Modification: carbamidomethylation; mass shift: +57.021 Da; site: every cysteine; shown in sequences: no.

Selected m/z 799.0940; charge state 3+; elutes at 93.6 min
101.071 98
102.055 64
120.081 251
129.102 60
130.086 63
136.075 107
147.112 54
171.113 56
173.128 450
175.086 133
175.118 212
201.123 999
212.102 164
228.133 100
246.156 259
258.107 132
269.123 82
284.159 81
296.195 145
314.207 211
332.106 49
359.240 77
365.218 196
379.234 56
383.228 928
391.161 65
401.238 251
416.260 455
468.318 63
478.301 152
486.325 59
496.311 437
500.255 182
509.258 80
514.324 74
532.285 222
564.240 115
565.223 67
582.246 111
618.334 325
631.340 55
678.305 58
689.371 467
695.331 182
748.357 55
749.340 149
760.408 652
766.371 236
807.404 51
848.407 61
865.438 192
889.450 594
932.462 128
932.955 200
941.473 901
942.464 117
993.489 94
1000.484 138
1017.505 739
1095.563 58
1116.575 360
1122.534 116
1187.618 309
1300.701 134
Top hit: TVISIPNGPSELAVQEAAW(+15.99)GLAR
Conf.: probable, 90%
Other contenders: none close
Share of listed intensity explained: 77%; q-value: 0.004; Protein: Fructose-bisphosphate aldolase (AXG93_4542s1060, A0A176W271); Taxon: Marchantia polymorpha; Measured neutral mass: 2394.260 Da
Labelled peaks: 201.123 (b2) | 383.228 (b4-H2O) | 941.473 (y18++) | 1017.505 (y9) | 760.408 (y7) | 889.450 (y8) | 689.371 (y6) | 416.260 (y4) | 173.128 (a2) | 496.311 (b5-H2O) | 1116.575 (y10) | 618.334 (y5) | 1187.618 (y11) | 246.156 (y2) | 401.238 (b4) | 175.118 (y1) | 314.207 (b3) | 932.955 (y18-NH3++) | 500.255 (y9-H2O++) | 212.102 (int PN) | 296.195 (b3-H2O) | 1000.484 (y9-NH3) | 1300.701 (y12) | 258.107 (int QE) | 932.462 (y18-H2O++) | 582.246 (int PNGPSE) | 228.133 (int VQ) | 101.071 (immonium Q) | 269.123 (int PNG) | 509.258 (y9++) | 359.240 (y3) | 514.324 (b5) | 102.055 (immonium E) | 486.325 (a5) | 1095.563 (b11) | 171.113 (int AV)

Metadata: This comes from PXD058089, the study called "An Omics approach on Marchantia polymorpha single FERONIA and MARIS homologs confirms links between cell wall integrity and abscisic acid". The sample was prepared from Marchantia polymorpha. Conditions of this sample: run type: fraction series; material: thallus with rhizoids; pooled conditions: Tak-1, Tak-2, Mpfer-1, Mpmri-1; extract: strong cation exchange fractionation; fraction: SCX fraction 6. Enzymatic digestion was performed using trypsin. Acquisition: HCD on Q Exactive Plus.